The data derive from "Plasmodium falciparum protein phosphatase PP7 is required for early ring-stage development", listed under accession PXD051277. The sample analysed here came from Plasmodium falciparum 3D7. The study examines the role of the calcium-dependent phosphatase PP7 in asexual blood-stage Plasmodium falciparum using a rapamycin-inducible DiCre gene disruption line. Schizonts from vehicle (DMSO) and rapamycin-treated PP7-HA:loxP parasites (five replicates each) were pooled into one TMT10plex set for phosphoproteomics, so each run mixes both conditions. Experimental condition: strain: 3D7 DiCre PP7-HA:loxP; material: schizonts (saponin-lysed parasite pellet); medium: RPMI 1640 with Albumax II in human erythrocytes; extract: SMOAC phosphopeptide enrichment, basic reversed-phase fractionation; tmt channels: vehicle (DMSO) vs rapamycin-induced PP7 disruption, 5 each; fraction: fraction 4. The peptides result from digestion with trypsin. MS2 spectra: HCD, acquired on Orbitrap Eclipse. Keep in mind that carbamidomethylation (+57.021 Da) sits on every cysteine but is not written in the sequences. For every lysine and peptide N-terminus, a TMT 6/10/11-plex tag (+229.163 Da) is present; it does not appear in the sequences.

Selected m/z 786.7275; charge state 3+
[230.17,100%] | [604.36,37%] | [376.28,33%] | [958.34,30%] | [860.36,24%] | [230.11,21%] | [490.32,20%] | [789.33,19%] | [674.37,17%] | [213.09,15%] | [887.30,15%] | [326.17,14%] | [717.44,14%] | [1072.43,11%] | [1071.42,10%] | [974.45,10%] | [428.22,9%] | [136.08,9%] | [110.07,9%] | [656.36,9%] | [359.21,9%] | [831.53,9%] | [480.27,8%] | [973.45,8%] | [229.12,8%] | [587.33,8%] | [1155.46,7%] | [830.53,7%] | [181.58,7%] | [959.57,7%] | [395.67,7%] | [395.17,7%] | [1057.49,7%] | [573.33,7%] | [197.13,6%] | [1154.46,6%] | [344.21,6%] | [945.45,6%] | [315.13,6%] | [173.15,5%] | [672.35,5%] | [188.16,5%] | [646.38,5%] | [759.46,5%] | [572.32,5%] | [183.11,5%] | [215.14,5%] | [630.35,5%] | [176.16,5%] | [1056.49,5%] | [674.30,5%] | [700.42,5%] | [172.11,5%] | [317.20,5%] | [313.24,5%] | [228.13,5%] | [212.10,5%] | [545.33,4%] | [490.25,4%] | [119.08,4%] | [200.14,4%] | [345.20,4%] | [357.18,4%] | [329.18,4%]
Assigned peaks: 230.17 [tag ion]; 329.18 [TQV internal]; 357.18 [QVE internal]; 359.21 [b1]; 376.28 [y1]; 490.25 [b2]; 490.32 [y2]; 587.33 [y3-NH3]; 604.36 [y3]; 674.30 [b4-H3PO4]; 700.42 [y4-NH3]; 717.44 [y4]; 789.33 [b5-H3PO4]; 830.53 [y5]; 860.36 [b6-H3PO4]; 887.30 [b5]; 958.34 [b6]; 959.57 [y6]; 973.45 [b7-H3PO4]; 1071.42 [b7]; 1072.43 [b7 13C]; 1154.46 [b8-H2O]; 1155.46 [b8-H2O 13C]
Match: EMS[Phospho]DDAITQVELLNNK - almost certain
Chemical formula: C91[13C]8H167N22[15N]2O37PS
Bond coverage: 11 of 15
Protein: Zinc finger protein, putative (PF3D7_1458600, Q8IKP5)
Protein's organism: Plasmodium falciparum
Order not fixed by the main ion series: S3-D5, T8-V10